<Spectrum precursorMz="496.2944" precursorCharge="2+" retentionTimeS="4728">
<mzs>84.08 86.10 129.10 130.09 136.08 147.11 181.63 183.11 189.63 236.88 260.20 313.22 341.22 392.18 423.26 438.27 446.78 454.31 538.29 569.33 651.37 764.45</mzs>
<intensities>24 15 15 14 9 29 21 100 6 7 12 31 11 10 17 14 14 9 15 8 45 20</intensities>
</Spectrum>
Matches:
* VQLLDYIK, probability 95%
PTMs: none | Mass error: -0.7 ppm | Share of listed intensity explained: 64% | From protein: Reverse transcriptase (V9H026) | Location: 764-771 | Observed mass: 990.574 Da
Labelled peaks:
- 84.08: K-NH3 immonium
- 86.10: L/I immonium
- 129.10: y1-H2O
- 130.09: y1-NH3
- 136.08: Y immonium
- 147.11: y1
- 260.20: y2
- 313.22: a3
- 341.22: b3
- 392.18: LDY internal
- 423.26: y3
- 454.31: b4
- 538.29: y4
- 569.33: b5
- 651.37: y5
- 764.45: y6

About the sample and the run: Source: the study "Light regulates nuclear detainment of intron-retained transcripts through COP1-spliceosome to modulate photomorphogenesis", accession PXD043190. Sampled organism(s): Arabidopsis thaliana. The sample: genotype: DCS3 overexpression (HA tag); treatment: immunoprecipitation bait DCS3 (HA tag). Cleaved with trypsin. Acquisition details: instrument Orbitrap Fusion, fragmentation HCD.